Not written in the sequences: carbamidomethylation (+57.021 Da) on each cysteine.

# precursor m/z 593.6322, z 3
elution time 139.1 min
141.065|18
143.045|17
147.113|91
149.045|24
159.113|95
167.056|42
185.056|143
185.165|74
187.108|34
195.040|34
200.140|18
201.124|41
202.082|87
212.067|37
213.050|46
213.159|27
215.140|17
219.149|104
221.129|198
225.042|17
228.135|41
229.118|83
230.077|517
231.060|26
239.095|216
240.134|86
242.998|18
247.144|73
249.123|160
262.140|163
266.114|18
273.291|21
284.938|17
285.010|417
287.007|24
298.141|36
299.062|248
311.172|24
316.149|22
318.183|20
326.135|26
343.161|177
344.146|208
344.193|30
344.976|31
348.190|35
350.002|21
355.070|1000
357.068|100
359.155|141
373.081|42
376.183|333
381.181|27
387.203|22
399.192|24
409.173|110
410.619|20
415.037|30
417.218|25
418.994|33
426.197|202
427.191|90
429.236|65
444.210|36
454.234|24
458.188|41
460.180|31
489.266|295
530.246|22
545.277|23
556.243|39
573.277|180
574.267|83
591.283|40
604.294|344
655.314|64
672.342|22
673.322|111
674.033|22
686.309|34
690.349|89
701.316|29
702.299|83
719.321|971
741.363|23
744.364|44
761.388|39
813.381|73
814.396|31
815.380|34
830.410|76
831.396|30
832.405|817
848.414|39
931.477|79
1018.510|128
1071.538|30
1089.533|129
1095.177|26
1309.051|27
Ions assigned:
- y1, 147.113
- SV-CO internal, 159.113
- VI-CO internal, 185.165
- SV internal, 187.108
- NL-CO internal, 200.140
- ID-CO internal, 201.124
- a2, 202.082
- b2-H2O, 212.067
- b2-NH3, 213.050
- VI internal, 213.159
- LT internal, 215.140
- FV-CO internal, 219.149
- TF-CO internal, 221.129
- NL internal, 228.135
- ID internal, 229.118
- b2, 230.077
- DD internal, 231.060
- FV internal, 247.144
- TF internal, 249.123
- y2, 262.140
- FVA internal, 318.183
- b3-NH3, 326.135
- b3, 343.161
- IDD internal, 344.146
- TFV internal, 348.190
- y3-NH3, 359.155
- y3, 376.183
- b4-H2O, 426.197
- b4, 444.210
- DDIN internal, 458.188
- y4, 489.266
- y10²⁺, 545.277
- b5, 591.283
- y5, 604.294
- b6-H2O, 672.342
- b6-NH3, 673.322
- b6, 690.349
- y6-H2O, 701.316
- y6-NH3, 702.299
- y6, 719.321
- b7-NH3, 744.364
- b7, 761.388
- y7-H2O, 814.396
- y7-NH3, 815.380
- b8-H2O, 830.410
- b8-NH3, 831.396
- y7, 832.405
- b8, 848.414
- y8, 931.477
- y9, 1018.510
- y10-H2O, 1071.538
- y10, 1089.533
Possible identities:
1) DNLTFVASVIDDINDK, leaning, 70%
2) DNLTFVASVLDDINDK, doubtful, 25%

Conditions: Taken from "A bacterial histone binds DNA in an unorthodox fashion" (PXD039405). Conditions of this sample: organism: Bdellovibrio bacteriovorus; material: cells; extract: whole cell extract; method: Q Exactive, HCD, 120 min gradient. Digestion of the proteins employed trypsin. Fragmentation was carried out by HCD.